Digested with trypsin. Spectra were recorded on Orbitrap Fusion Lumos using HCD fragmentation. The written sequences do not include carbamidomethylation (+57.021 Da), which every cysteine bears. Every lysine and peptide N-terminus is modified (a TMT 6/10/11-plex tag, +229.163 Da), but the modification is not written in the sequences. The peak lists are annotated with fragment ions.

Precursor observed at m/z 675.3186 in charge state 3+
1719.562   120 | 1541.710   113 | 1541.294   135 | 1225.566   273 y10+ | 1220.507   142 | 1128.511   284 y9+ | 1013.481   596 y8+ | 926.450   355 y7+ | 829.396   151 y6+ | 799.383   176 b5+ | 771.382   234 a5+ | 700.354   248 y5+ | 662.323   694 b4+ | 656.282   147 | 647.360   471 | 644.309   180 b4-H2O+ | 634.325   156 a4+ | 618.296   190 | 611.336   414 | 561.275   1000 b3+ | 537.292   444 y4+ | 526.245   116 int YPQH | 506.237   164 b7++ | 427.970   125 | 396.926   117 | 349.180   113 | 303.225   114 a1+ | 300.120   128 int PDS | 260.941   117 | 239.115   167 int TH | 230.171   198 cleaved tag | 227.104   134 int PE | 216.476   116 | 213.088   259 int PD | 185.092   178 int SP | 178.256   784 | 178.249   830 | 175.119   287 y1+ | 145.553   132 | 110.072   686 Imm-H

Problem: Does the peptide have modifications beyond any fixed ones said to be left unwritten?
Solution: No modifications to list.

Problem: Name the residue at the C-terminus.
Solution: R = arginine.

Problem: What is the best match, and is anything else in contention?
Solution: TDDTHPDSPEYPQHR
Match confidence: 99%
Alternatives: none